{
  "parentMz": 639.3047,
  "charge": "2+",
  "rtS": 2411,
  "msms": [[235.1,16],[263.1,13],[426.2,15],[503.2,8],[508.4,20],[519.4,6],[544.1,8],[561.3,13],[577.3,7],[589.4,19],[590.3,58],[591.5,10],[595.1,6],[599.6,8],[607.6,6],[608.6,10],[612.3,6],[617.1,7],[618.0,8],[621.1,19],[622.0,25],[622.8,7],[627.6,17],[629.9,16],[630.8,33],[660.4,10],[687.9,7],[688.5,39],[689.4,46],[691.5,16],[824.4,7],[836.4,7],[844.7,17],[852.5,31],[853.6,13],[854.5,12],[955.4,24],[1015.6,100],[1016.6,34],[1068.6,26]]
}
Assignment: YVYYVSPDGSK (99%)
Modifications: none; Molecular formula: C60H84N12O19; Monoisotopic mass: 1276.5976 Da; Precursor mass error: -2.1 ppm; Explained intensity: 64%; Cleavages seen: 5 of 10; Species: Butyrivibrio fibrisolvens; Order not shown by the fragments: Y1-V2, P7-K11
Identified fragments:
503.2: y5
590.3: y6
689.4: y7
852.5: y8
1015.6: y9
508.4: y9^2+
263.1: b2
426.2: b3
589.4: b4
688.5: b5
235.1: a2
561.3: a4
660.4: a5
630.8: p-H2O^2+
591.5: y6 isotope
853.6: y8 isotope
1016.6: y9 isotope

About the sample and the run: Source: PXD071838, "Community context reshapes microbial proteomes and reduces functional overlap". Seven gut bacterial species were grown in YCFA medium with wheat straw fiber or fructose as single cultures, pairwise cultures and four-member consortia to test how community partners reshape each species' proteome. Cell pellets and culture supernatants were profiled by GeLC-MS/MS or fractionated shotgun proteomics. The digestion used trypsin. Fragmentation mode: CID. The fragment scans are low resolution (about ±0.5 m/z).